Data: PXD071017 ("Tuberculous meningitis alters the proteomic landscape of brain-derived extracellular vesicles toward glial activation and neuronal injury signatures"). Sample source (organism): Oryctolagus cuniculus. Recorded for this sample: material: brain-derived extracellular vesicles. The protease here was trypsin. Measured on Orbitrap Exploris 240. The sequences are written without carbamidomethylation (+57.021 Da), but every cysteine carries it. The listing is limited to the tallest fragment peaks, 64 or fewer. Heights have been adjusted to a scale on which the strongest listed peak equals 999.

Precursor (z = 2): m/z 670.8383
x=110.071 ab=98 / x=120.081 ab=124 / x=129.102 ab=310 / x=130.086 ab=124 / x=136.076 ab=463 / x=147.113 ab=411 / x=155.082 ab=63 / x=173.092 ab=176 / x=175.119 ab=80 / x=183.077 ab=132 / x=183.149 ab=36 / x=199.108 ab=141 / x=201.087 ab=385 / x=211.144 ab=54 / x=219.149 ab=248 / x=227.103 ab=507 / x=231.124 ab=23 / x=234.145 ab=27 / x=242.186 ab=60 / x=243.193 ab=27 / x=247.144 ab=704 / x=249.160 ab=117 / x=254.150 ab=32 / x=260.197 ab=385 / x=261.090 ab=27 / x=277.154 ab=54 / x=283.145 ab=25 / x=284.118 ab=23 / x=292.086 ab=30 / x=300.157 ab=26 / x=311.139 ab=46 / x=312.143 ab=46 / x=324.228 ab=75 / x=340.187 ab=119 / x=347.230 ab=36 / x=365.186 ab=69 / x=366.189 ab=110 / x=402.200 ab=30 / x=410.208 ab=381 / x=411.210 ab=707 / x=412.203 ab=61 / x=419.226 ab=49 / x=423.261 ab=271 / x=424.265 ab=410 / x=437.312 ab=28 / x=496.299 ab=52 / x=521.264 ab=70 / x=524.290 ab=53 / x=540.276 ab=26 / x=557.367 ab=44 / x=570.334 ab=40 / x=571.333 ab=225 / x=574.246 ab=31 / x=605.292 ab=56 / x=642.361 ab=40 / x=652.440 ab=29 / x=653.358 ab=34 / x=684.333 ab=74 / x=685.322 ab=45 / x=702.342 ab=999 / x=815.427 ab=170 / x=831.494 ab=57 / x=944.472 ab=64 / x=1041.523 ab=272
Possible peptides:
1. EAVPEIPGEQGSK | 99%
Modifications: none
Mass error: +0.1 ppm
Share of listed intensity explained: 36%
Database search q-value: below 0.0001
Taxon: Oryctolagus cuniculus
Observed mass: 1339.662 Da
Residues whose order the peaks leave open: E1-A2, G8-E9, Q10-G11
Ion assignments: 129.10 (y1-18) | 130.09 (y1-17) | 147.11 (y1) | 173.09 (a2) | 183.08 (b2-18) | 201.09 (b2) | 234.15 (y2) | 300.16 (b3) | 340.19 (int(PEI)) | 402.20 (y4-17) | 419.23 (y4) | 521.26 (y10^2) | 605.29 (y6) | 684.33 (y7-18) | 685.32 (y7-17) | 702.34 (y7) | 815.43 (y8) | 944.47 (y9) | 1041.52 (y10)